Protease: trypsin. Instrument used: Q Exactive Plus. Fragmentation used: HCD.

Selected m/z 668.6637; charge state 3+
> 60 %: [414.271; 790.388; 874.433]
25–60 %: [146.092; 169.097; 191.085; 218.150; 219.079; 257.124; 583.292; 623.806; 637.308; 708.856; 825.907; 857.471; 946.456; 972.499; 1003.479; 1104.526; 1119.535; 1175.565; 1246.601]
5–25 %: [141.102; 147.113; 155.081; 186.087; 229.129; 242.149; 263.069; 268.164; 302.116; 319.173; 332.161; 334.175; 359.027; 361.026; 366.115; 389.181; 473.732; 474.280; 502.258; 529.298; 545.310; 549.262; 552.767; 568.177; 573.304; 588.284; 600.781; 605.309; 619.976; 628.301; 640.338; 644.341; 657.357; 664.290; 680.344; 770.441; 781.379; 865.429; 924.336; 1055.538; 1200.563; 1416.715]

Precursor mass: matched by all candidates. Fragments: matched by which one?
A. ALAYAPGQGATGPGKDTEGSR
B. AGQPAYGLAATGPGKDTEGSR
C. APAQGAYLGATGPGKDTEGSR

Candidate B, AGQPAYGLAATGPGKDTEGSR. The matched b and y ions number 11 for A, 18 for B and 12 for C.

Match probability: 0.99
Peak labels: [(319.173, "y3"), (549.262, "y5"), (664.290, "y6"), (946.456, "y9"), (473.732, "y9++"), (1003.479, "y10"), (1104.526, "y11"), (552.767, "y11++"), (1175.565, "y12"), (1246.601, "y13"), (623.806, "y13++"), (680.344, "y14++"), (1416.715, "y15"), (708.856, "y15++"), (790.388, "y16++"), (825.907, "y17++"), (874.433, "y18++"), (583.292, "y18+++"), (257.124, "b3"), (781.379, "y16-H2O++"), (865.429, "y18-H2O++"), (229.129, "a3"), (141.102, "PA-CO internal"), (155.081, "GP internal"), (169.097, "PA internal"), (186.087, "GQ internal"), (242.149, "GLA internal"), (332.161, "PAY internal"), (334.175, "YGL internal"), (389.181, "PAYG internal"), (573.304, "PAYGLA internal")]
Another precursor seems to contribute: M(ox)AM(ox)DSLQDPVAK (2+, m/z 669.31): y1 147.113, y2 218.150, b2 219.079, b3 366.115, y4 414.271, y5 529.298, b5 568.177, y6 657.357, y7 770.441, y8 857.471, y9 972.499, y10 1119.535